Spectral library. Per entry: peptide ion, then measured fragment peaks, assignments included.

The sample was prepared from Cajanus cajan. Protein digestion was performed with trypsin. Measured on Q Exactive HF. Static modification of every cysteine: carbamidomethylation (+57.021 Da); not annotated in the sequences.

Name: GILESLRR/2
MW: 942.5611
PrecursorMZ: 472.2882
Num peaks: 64
130.10 1
143.12 100 a2
157.11 5 y1-H2O
158.09 4 y1-NH3
171.11 24 b2
175.12 66 y1
182.13 3
183.11 2
199.18 4
200.14 2
215.14 13 int(LE-CO)
239.18 4
243.13 12 int(LE)
253.17 2
261.16 2
266.17 33 y4++
266.19 2 b3-H2O
284.20 10 b3
297.17 1
312.16 3 int(LES-H2O)
314.19 4 y2-NH3
330.16 4 int(LES)
330.69 7 y5++
331.22 3 y2
357.22 3 int(SLR)
369.72 4
375.23 7
378.23 2 y6-H2O++
378.72 4 y6-NH3++
387.24 34 y6++
413.24 1 b4
427.28 5 y3-NH3
443.78 8 y7++
454.77 8
463.28 7 p-H2O++
463.78 3 p-NH3++
486.27 5 int(ESLR)
489.31 4
497.29 1
503.29 3
504.28 9
514.31 35 y4-NH3
531.34 14 y4
582.34 4
599.35 11
600.35 15
616.37 3
617.36 13
625.34 8
642.37 6 y5-H2O
643.35 49 y5-NH3
660.38 19 y5
695.42 3
713.43 15
717.42 3
731.44 6
738.43 1
739.41 1
741.46 5 a7
755.45 3 y6-H2O
756.44 53 y6-NH3
769.46 15 b7
773.46 20 y6
787.47 25
Certainty: firm, 99%

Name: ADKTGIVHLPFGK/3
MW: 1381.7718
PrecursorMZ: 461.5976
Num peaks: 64
130.09 21 y1-NH3
130.11 13
136.08 44
141.07 19
147.11 19 y1
148.08 10
159.08 13 a2
169.13 19
175.12 21
183.11 27
185.16 17
186.12 11 y2-H2O
197.13 28
201.12 23
204.13 49 y2
213.16 8
217.13 26
222.09 38
223.15 9
226.12 17
235.14 9
237.13 7
242.19 18
244.13 7
245.13 18
251.15 17
263.14 13
267.12 73
272.16 12 int(TGI)
286.18 48
288.20 13
295.11 16
302.15 12 int(PFG)
320.16 10
346.18 9
349.70 11 y6++
350.22 8 int(IVH)
351.20 30 y3
359.03 12
397.73 7
401.29 19
411.73 11 b8++
414.27 13
430.24 9 y4-H2O
448.26 100 y4
499.32 7
508.29 12
520.32 8
528.28 13
558.33 10 a6
561.34 31 y5
564.35 18
585.80 17
586.32 9 b6
621.37 11
627.43 9
642.34 11
657.39 10 a7
667.38 10 b7-H2O
673.29 7
675.38 8
685.39 22 b7
693.39 26
698.40 15 y6
Certainty: firm, 99%

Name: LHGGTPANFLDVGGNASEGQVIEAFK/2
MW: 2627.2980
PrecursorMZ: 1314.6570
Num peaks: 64
130.09 15 y1-NH3
147.11 24 y1
166.06 7
186.09 6 int(AN)
195.09 7 int(HG)
223.16 18 a2
234.12 28
251.15 100 b2
283.14 15 int(PAN)
294.18 28 y2
308.17 19 b3
335.15 14
353.16 8 int(HGGT)
365.22 40 y3
430.21 7 int(PANF)
438.24 17 a5
448.23 48 b5-H2O
466.24 62 b5
476.25 17 y4-H2O
494.26 53 y4
607.34 50 y5
634.33 14 b7
658.32 24 int(PANFLD)
706.41 20 y6
748.37 21 b8
757.39 7
800.36 7
867.45 8 y17++
877.43 7 b9-H2O
891.49 39 y8
895.44 32 b9
1008.52 44 b10
1011.48 8 b21++
1020.53 13 y9
1105.54 13 b11-H2O
1107.56 29 y10
1123.55 48 b11
1140.51 7
1178.60 18 y11
1204.60 8 b12-H2O
1222.62 57 b12
1223.60 24
1258.61 8
1279.64 7 b13
1292.65 11 y12
1297.15 7
1297.63 6
1306.15 20 p-NH3++
1349.66 14 y13
1406.69 76 y14
1431.63 15
1505.75 45 y15
1521.73 15 b16
1556.71 6
1620.79 38 y16
1733.86 23 y17
1737.84 7 b18
1880.93 6 y18
1881.94 14
1922.88 6 b20
1994.97 15 y19
2163.07 30 y21
2264.10 6 b23
2379.15 7
Certainty: firm, 99%

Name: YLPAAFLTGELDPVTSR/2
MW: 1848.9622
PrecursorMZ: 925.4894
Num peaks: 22
136.08 18 Imm-Y
169.10 21 int(PA)
175.12 7 y1
240.13 32 int(PAA)
249.16 14 a2
302.55 18
359.21 15
387.20 13 int(PAAF)
472.29 7
500.29 4 int(PAAFL)
512.70 4
559.32 100 y5
663.35 4 b6
778.93 6
787.42 6 y7
973.49 30 y9
1074.54 45 y10
1100.57 5
1187.63 25 y11
1334.70 14 y12
1405.73 5 y13
1573.82 7 y15
Certainty: firm, 99%